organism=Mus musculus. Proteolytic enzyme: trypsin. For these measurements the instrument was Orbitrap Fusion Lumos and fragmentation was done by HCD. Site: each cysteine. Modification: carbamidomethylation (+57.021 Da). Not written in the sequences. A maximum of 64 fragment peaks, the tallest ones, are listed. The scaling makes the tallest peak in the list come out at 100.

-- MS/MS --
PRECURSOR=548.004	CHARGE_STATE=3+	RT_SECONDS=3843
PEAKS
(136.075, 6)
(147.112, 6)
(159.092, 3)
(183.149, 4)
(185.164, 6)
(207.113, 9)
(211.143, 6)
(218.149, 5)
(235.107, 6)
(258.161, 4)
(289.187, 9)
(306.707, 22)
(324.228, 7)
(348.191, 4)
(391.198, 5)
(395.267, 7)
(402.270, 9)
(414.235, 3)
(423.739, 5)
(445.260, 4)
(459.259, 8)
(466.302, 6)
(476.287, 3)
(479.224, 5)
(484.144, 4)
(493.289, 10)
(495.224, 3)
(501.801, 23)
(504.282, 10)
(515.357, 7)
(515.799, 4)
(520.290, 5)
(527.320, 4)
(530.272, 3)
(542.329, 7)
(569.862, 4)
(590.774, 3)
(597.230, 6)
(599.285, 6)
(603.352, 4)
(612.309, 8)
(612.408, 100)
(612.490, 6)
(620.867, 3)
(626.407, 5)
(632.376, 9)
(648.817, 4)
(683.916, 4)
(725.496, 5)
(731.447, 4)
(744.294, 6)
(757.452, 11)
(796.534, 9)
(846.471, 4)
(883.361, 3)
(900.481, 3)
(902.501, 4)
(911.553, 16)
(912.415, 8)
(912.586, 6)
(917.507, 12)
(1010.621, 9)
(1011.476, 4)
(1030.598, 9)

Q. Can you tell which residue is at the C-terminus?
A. Lysine, i.e. K.

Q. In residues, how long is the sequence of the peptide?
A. Length: 15 residues.

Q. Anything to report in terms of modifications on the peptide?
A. No modification to report.

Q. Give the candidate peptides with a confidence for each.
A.
#1 KFDIKVDAIPLLAAK (firm)

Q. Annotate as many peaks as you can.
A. 147.112 [y1], 183.149 [int(IP-CO)], 211.143 [int(IP)], 218.149 [y2], 258.161 [b2-H2O], 289.187 [y3], 306.707 [y6 2+], 324.228 [int(IPL)], 391.198 [b3], 395.267 [int(AIPL)], 402.270 [y4], 414.235 [int(KVDA)], 423.739 [b7 2+], 459.259 [b8 2+], 466.302 [int(PLLAA)], 476.287 [a4], 504.282 [b4], 515.357 [y5], 515.799 [b9 2+], 542.329 [precursor-NH3 3+], 569.862 [y11 2+], 612.408 [y6], 620.867 [b11 2+], 626.407 [y12 2+], 632.376 [b5], 683.916 [y13 2+], 725.496 [y7], 731.447 [b6], 757.452 [y14 2+], 796.534 [y8], 846.471 [b7], 900.481 [b8-NH3], 911.553 [y9], 917.507 [b8], 1010.621 [y10], 1030.598 [b9]

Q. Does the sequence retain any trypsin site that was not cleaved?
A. Yes; the enzyme missed 2, after K1 and K5.

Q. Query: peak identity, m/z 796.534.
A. It is y8 at m/z 796.534: the last 8 residues (AIPLLAAK), charge 1+.

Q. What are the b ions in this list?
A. b3, b4, b5, b6, b7, b8, b9 and b11.